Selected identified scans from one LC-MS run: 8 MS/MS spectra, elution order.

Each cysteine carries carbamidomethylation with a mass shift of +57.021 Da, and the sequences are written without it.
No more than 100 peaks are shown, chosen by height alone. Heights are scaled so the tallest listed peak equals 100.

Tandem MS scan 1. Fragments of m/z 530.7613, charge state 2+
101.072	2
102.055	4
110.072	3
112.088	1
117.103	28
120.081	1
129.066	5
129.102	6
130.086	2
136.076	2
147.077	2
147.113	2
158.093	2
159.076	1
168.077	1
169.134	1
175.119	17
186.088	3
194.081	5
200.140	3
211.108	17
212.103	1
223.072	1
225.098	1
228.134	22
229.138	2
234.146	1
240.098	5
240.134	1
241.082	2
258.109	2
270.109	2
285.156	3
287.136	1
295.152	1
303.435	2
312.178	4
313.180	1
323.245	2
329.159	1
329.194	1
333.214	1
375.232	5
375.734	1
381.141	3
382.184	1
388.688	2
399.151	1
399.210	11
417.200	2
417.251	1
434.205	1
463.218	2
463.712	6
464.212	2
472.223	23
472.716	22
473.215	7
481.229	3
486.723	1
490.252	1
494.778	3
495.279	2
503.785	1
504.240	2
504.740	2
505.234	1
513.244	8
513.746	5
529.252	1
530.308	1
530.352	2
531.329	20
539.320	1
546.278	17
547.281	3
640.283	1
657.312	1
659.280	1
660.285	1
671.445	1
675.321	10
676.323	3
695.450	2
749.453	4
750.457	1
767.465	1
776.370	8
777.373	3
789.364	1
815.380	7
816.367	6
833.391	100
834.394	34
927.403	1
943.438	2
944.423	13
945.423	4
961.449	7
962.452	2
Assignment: VQGTEFSHR
Estimated probability: 99%
Also possible: none
Modifications: none
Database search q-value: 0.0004
Measured neutral mass: 1059.508 Da
Order not fixed by the main ion series: none
Assigned peaks: 101.072: immonium Q | 102.055: immonium E | 110.072: immonium H | 112.088: immonium R-NH3 | 120.081: immonium F | 158.093: y1-NH3 | 159.076: int GT | 175.119: y1 | 186.088: int QG | 200.140: a2 | 211.108: b2-NH3 | 225.098: int SH | 228.134: b2 | 229.138: b2 M+1 | 285.156: b3 | 287.136: int QGT | 295.152: y2-NH3 | 312.178: y2 | 313.180: y2 M+1 | 329.159: y5-H2O²⁺ | 382.184: y3-NH3 | 388.688: y6²⁺ | 399.210: y3 | 417.200: y7²⁺ | 472.223: y8-H2O²⁺ | 472.716: y8-NH3²⁺ | 473.215: y8-NH3²⁺ M+1 | 481.229: y8²⁺ | 546.278: y4 | 547.281: y4 M+1 | 657.312: y5-H2O | 675.321: y5 | 676.323: y5 M+1 | 776.370: y6 | 777.373: y6 M+1 | 815.380: y7-H2O | 816.367: y7-NH3 | 833.391: y7 | 834.394: y7 M+1 | 943.438: y8-H2O | 944.423: y8-NH3 | 945.423: y8-NH3 M+1 | 961.449: y8 | 962.452: y8 M+1

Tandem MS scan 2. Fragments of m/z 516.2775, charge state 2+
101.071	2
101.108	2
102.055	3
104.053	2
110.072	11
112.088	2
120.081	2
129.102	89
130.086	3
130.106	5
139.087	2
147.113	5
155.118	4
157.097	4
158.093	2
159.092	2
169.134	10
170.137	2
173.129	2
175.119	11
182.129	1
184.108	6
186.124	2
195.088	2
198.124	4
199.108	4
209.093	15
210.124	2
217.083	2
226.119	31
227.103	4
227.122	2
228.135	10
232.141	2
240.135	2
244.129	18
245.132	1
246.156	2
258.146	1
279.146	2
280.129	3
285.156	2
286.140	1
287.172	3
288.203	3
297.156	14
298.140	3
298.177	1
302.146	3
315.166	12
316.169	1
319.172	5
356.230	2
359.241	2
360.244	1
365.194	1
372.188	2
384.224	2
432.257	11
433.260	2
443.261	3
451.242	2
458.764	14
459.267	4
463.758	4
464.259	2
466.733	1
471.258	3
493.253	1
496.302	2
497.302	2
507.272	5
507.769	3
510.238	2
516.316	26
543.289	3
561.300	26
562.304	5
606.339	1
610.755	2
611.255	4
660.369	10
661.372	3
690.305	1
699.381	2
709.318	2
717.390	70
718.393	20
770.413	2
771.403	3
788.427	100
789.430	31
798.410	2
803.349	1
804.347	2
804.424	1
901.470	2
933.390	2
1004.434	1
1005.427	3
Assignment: DKAGVELSGR
Estimated probability: 99%
Also possible: none
Modifications: none
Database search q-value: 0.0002
Measured neutral mass: 1030.540 Da
Order not fixed by the main ion series: none
Assigned peaks: 101.108: immonium K | 102.055: immonium E | 112.088: immonium R-NH3 | 129.102: int GV-CO | 130.106: int GV-CO M+1 | 157.097: int GV | 158.093: y1-NH3 | 175.119: y1 | 226.119: b2-H2O | 227.103: b2-NH3 | 227.122: b2-H2O M+1 | 228.135: int AGV | 232.141: y2 | 240.135: int LSG-H2O | 244.129: b2 | 245.132: b2 M+1 | 258.146: int LSG | 286.140: int GVE | 287.172: a3 | 297.156: b3-H2O | 298.140: b3-NH3 | 302.146: y3-NH3 | 315.166: b3 | 316.169: b3 M+1 | 319.172: y3 | 356.230: int KAGV | 372.188: b4 | 432.257: y4 | 433.260: y4 M+1 | 443.261: a5 | 458.764: y9²⁺ | 459.267: y9²⁺ M+1 | 471.258: b5 | 507.272: precursor-H2O²⁺ | 507.769: precursor-H2O²⁺ M+1 | 543.289: y5-H2O | 561.300: y5 | 562.304: y5 M+1 | 660.369: y6 | 661.372: y6 M+1 | 699.381: y7-H2O | 717.390: y7 | 718.393: y7 M+1 | 770.413: y8-H2O | 771.403: y8-NH3 | 788.427: y8 | 789.430: y8 M+1

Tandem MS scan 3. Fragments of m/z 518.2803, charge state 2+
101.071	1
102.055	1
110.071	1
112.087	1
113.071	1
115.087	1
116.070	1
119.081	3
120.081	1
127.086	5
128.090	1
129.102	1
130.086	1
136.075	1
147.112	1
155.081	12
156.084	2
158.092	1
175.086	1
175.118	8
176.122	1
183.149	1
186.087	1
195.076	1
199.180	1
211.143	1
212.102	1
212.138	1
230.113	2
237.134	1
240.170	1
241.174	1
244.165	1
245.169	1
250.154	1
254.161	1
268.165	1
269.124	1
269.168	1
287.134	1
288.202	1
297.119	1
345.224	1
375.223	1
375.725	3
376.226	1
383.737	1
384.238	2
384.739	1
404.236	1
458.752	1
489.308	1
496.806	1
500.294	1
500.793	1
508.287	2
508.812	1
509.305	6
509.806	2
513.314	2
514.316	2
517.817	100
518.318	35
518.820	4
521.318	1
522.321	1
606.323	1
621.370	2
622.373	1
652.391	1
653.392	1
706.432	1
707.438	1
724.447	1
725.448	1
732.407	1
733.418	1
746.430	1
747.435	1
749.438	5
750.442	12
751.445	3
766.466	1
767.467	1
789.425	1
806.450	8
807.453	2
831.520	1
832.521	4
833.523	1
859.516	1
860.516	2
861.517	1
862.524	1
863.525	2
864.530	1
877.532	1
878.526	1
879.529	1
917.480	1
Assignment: TQGQLYGLR
Estimated probability: 99%
Also possible: none
Modifications: none
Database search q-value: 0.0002
Measured neutral mass: 1034.546 Da
Order not fixed by the main ion series: T1-Q2
Assigned peaks: 101.071: immonium Q | 112.087: immonium R-NH3 | 136.075: immonium Y | 158.092: y1-NH3 | 175.118: y1 | 176.122: y1 M+1 | 212.102: b2-H2O | 230.113: b2 | 269.124: b3-H2O | 287.134: b3 | 288.202: y2 | 345.224: y3 | 508.287: y4 | 621.370: y5 | 622.373: y5 M+1 | 732.407: y6-NH3 | 789.425: y7-NH3 | 806.450: y7 | 807.453: y7 M+1 | 917.480: y8-NH3

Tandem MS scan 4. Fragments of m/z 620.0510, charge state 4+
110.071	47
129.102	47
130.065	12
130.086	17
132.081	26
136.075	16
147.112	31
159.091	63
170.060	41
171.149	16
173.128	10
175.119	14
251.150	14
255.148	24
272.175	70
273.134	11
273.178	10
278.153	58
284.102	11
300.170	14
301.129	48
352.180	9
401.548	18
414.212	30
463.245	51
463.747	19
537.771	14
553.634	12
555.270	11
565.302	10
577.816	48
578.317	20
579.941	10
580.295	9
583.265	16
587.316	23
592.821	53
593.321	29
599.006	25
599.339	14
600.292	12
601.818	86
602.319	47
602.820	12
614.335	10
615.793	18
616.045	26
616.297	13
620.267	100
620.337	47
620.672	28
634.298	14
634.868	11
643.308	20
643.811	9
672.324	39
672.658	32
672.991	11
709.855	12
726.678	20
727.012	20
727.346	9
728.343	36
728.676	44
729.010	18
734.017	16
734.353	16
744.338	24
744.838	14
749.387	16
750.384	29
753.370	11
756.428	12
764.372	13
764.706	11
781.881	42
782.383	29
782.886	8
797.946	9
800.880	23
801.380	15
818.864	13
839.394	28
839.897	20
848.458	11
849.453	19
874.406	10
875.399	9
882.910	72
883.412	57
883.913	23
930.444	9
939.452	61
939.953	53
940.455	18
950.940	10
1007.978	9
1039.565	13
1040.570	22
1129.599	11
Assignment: WIYHLSDGSTDLRTEGRPDMK
Estimated probability: 99%
Also possible: none
Modifications: none
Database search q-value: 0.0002
Measured neutral mass: 2476.175 Da
Order not fixed by the main ion series: T10-D11, L12-E15, G16-D19
Assigned peaks: 110.071: immonium H | 129.102: y1-H2O | 130.086: y1-NH3 | 136.075: immonium Y | 147.112: y1 | 159.091: immonium W | 251.150: int HL | 272.175: a2 | 273.134: int YH-CO | 273.178: a2 M+1 | 278.153: y2 | 300.170: b2 | 301.129: int YH | 352.180: y6²⁺ | 401.548: y10³⁺ | 414.212: int IYH | 600.292: b4 | 601.818: y10²⁺ | 602.319: y10²⁺ M+1 | 602.820: y10²⁺ M+2 | 615.793: precursor-NH3⁴⁺ | 616.045: precursor-NH3⁴⁺ M+1 | 616.297: precursor-NH3⁴⁺ M+2 | 672.324: y18³⁺ | 672.658: y18³⁺ M+1 | 672.991: y18³⁺ M+2 | 709.855: y12²⁺ | 726.678: y19³⁺ | 727.012: y19³⁺ M+1 | 727.346: y19³⁺ M+2 | 734.017: b19³⁺ | 734.353: b19³⁺ M+1 | 753.370: y13²⁺ | 764.372: y20³⁺ | 764.706: y20³⁺ M+1 | 781.881: y14²⁺ | 782.383: y14²⁺ M+1 | 782.886: y14²⁺ M+2 | 839.394: y15²⁺ | 839.897: y15²⁺ M+1 | 882.910: y16²⁺ | 883.412: y16²⁺ M+1 | 883.913: y16²⁺ M+2 | 930.444: y17-H2O²⁺ | 939.452: y17²⁺ | 939.953: y17²⁺ M+1 | 940.455: y17²⁺ M+2 | 1007.978: y18²⁺

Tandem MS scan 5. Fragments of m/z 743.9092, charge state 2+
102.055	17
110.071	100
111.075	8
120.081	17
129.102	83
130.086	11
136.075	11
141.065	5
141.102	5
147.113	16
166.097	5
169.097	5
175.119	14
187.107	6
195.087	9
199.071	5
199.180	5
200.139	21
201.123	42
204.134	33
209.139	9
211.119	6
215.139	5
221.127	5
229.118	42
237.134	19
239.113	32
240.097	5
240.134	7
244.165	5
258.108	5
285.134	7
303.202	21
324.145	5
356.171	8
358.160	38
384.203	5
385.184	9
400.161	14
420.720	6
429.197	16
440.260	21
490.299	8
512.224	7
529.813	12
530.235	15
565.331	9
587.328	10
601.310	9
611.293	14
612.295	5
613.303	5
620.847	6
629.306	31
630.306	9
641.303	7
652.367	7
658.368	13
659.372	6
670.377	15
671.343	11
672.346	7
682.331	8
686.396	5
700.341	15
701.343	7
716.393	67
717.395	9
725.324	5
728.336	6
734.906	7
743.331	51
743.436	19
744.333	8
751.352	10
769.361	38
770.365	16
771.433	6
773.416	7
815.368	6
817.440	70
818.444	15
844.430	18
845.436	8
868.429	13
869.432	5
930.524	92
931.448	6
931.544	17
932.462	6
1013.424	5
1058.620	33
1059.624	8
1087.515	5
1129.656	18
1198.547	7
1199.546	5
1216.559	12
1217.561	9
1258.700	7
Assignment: DLEAKLTPETLTR
Estimated probability: 99%
Also possible: none
Modifications: none
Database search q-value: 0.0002
Measured neutral mass: 1485.804 Da
Order not fixed by the main ion series: P8-E9, T10-T12
Assigned peaks: 102.055: immonium E | 175.119: y1 | 201.123: a2 | 229.118: b2 | 358.160: b3 | 429.197: b4 | 490.299: y4 | 529.813: y9²⁺ | 565.331: y10²⁺ | 620.847: y11-H2O²⁺ | 652.367: b6-H2O | 670.377: b6 | 686.396: y12²⁺ | 716.393: y6 | 717.395: y6 M+1 | 734.906: precursor-H2O²⁺ | 817.440: y7 | 818.444: y7 M+1 | 930.524: y8 | 1058.620: y9 | 1059.624: y9 M+1 | 1129.656: y10 | 1258.700: y11

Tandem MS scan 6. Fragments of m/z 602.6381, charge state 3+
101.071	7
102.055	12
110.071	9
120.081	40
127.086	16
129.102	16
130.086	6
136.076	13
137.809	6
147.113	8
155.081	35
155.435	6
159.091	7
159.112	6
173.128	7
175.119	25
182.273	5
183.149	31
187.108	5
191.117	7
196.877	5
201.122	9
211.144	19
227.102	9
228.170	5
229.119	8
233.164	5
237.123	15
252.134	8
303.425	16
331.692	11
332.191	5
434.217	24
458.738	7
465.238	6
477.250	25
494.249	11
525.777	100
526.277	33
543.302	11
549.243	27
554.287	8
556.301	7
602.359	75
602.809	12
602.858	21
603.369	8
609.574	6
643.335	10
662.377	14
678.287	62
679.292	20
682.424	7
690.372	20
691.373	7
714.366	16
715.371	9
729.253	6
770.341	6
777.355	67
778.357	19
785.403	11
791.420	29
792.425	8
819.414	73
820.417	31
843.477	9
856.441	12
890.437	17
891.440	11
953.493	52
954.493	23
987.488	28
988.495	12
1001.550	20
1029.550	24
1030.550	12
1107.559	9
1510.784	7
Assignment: LRSWFEPLVEDMQR
Estimated probability: 99%
Also possible: none
Modifications: none
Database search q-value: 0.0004
Measured neutral mass: 1804.892 Da
Order not fixed by the main ion series: L1-W4, M12-Q13
Assigned peaks: 101.071: immonium Q | 102.055: immonium E | 120.081: immonium F | 127.086: b2-NH3²⁺ | 159.091: immonium W | 175.119: y1 | 183.149: int PL-CO | 201.122: int VE-CO | 211.144: int PL | 227.102: int EP | 229.119: int VE | 434.217: y3 | 458.738: b7²⁺ | 494.249: y8²⁺ | 543.302: b4 | 549.243: y4 | 556.301: b9-NH3²⁺ | 662.377: a5 | 678.287: y5 | 679.292: y5 M+1 | 690.372: b5 | 691.373: b5 M+1 | 777.355: y6 | 778.357: y6 M+1 | 791.420: a6 | 792.425: a6 M+1 | 819.414: b6 | 820.417: b6 M+1 | 890.437: y7 | 891.440: y7 M+1 | 987.488: y8 | 988.495: y8 M+1 | 1001.550: a8 | 1029.550: b8 | 1030.550: b8 M+1

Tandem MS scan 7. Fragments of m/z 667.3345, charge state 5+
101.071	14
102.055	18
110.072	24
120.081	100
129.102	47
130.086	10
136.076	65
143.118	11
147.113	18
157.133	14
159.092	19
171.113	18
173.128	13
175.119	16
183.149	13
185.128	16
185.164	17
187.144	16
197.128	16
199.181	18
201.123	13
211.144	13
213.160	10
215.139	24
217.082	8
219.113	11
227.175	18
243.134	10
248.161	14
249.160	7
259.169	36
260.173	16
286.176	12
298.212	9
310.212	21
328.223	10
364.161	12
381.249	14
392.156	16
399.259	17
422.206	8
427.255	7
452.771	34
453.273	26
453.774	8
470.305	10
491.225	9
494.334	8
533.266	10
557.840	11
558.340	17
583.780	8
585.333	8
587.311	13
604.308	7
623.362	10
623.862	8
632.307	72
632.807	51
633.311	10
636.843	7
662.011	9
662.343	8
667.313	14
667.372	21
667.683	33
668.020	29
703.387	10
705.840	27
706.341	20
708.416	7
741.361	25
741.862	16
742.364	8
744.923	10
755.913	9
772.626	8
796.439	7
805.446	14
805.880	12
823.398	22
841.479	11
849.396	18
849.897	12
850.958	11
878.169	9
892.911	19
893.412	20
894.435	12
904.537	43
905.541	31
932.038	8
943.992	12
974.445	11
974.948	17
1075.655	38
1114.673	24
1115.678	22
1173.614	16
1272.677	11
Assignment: LLDKFIEDAQVLYSSEAFPTNFRDSEAAR
Estimated probability: 99%
Also possible: none
Modifications: none
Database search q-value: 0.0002
Measured neutral mass: 3331.636 Da
Order not fixed by the main ion series: D3-Q10, T20-D24, S25-A28
Assigned peaks: 101.071: immonium Q | 102.055: immonium E | 120.081: immonium F | 136.076: immonium Y | 175.119: y1 | 199.181: a2 | 227.175: b2 | 533.266: y5 | 583.780: y10²⁺ | 587.311: b10²⁺ | 632.307: y11²⁺ | 632.807: y11²⁺ M+1 | 633.311: y11²⁺ M+2 | 636.843: b11²⁺ | 705.840: y12²⁺ | 706.341: y12²⁺ M+1 | 741.361: y13²⁺ | 741.862: y13²⁺ M+1 | 742.364: y13²⁺ M+2 | 805.880: y14²⁺ | 841.479: b7-H2O | 849.396: y15²⁺ | 849.897: y15²⁺ M+1 | 892.911: y16²⁺ | 893.412: y16²⁺ M+1 | 974.445: y17²⁺ | 974.948: y17²⁺ M+1 | 1173.614: b10 | 1272.677: b11

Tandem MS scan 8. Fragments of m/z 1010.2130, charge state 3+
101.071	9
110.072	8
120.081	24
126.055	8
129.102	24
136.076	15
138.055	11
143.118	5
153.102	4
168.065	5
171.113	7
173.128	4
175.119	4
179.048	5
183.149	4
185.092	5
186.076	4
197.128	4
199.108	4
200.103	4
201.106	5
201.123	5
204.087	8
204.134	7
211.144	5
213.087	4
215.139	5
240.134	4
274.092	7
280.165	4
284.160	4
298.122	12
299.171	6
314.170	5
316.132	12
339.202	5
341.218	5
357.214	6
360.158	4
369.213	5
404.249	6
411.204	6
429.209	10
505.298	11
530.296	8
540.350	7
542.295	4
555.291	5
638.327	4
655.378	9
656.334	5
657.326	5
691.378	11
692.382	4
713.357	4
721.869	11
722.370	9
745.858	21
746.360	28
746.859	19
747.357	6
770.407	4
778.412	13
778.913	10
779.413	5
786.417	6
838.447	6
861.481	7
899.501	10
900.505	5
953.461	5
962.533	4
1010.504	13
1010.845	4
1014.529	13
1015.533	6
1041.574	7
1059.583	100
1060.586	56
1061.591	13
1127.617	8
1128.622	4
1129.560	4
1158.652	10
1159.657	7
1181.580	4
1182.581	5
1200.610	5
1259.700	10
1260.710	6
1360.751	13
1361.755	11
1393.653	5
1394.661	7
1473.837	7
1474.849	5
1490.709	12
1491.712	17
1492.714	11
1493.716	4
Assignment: GLQKLDMLDLSNNLLTTVPTGLWTSLGK
Estimated probability: 99%
Also possible: none
Modifications: none
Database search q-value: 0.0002
Measured neutral mass: 3027.617 Da
Order not fixed by the main ion series: G1-L2, K4-L5, S11-N13, G21-L22, S25-L26, G27-K28
Assigned peaks: 101.071: immonium Q | 129.102: y1-H2O | 143.118: a2 | 153.102: b2-H2O | 171.113: b2 | 173.128: int LS-CO | 197.128: int VP | 199.108: int PT | 201.123: int LS | 204.134: y2 | 215.139: int LT | 299.171: b3 | 341.218: int NLL | 357.214: int KLD | 360.158: int LDM | 369.213: int PTGL | 404.249: y4 | 429.209: int LSNN | 505.298: y5 | 530.296: y10²⁺ | 540.350: b5 | 555.291: int PTGLW | 655.378: b6 | 656.334: b12-NH3²⁺ | 691.378: y6 | 692.382: y6 M+1 | 713.357: b13-NH3²⁺ | 721.869: b13²⁺ | 722.370: b13²⁺ M+1 | 778.412: b14²⁺ | 778.913: b14²⁺ M+1 | 779.413: b14²⁺ M+2 | 786.417: b7 | 861.481: y8 | 899.501: b8 | 900.505: b8 M+1 | 962.533: y9 | 1014.529: b9 | 1015.533: b9 M+1 | 1041.574: y10-H2O | 1059.583: y10 | 1060.586: y10 M+1 | 1061.591: y10 M+2 | 1127.617: b10 | 1128.622: b10 M+1 | 1158.652: y11 | 1159.657: y11 M+1 | 1259.700: y12 | 1260.710: y12 M+1 | 1360.751: y13 | 1361.755: y13 M+1 | 1473.837: y14 | 1474.849: y14 M+1

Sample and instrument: Proteolytic enzyme: trypsin. Instrument used: Q Exactive HF-X.